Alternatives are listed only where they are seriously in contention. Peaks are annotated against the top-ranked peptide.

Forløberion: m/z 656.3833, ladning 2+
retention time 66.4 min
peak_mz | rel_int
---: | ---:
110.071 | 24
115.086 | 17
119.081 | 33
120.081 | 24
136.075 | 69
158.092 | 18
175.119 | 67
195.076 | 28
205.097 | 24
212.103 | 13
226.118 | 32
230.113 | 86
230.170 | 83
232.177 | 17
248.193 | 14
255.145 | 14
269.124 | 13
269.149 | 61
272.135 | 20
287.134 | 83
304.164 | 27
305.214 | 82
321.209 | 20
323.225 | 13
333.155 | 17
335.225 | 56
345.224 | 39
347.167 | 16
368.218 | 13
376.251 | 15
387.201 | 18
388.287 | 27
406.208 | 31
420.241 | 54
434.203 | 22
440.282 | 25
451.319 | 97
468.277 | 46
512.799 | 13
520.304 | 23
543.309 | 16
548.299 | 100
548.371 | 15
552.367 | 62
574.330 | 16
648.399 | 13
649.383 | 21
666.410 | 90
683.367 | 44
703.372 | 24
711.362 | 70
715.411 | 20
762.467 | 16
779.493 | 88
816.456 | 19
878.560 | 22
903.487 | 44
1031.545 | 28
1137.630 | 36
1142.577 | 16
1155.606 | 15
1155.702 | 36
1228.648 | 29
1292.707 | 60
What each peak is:
- 451.319: y1
- 552.367: y2
- 666.410: y3
- 779.493: y4
- 878.560: y5
- 230.113: b2
- 287.134: b3
- 434.203: b4
- 648.399: y3-H2O
- 649.383: y3-NH3
- 762.467: y4-NH3
- 212.103: b2-H2O
- 269.124: b3-H2O
- 406.208: a4
- 304.164: internal GFV
- 333.155: internal QGF
- 120.081: F immonium
- 305.214: tag ion
Peptide call: TQGFVLNTK[TMTpro], near certain, 99%
Mods: a TMTpro tag on K9 | Error: +0.1 ppm | Bond coverage: 7 of 8 | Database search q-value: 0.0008 | Protein match: WD repeat-containing protein 75 (Wdr75, Q3U821) | Protein positions: 427-435

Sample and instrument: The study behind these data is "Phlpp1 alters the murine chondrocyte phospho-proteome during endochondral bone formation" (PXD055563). In terms of species, the sample is from Mus musculus. The digest was prepared with trypsin. Spectrometer: Orbitrap Fusion Lumos.